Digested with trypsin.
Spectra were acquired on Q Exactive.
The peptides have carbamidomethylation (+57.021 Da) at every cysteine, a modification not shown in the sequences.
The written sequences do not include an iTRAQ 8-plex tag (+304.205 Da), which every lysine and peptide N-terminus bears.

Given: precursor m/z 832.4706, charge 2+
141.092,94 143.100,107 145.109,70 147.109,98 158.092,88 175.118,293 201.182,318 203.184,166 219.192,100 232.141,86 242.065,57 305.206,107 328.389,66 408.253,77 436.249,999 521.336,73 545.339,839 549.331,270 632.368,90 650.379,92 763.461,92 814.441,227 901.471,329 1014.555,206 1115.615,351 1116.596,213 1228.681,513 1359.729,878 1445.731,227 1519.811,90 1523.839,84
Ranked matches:
#1 MLTLSGPDSIIGR - 99%
Intensity explained: 63% | Bond coverage: 8 of 12 | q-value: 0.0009 | Measured neutral mass: 1662.927 Da | Order taken from the database: G6-D8, S9-I11
Marked peaks:
175.118	y1 +R
232.141	y2 +G
545.339	y5 +SII
814.441	y8 +GPD
901.471	y9 +S
1014.555	y10 +L
1115.615	y11 +T
1228.681	y12 +L
436.249	b1 +M
549.331	b2 +L
650.379	b3 +T
763.461	b4 +L
158.092	y1-NH3
632.368	b3-H2O
408.253	a1
521.336	a2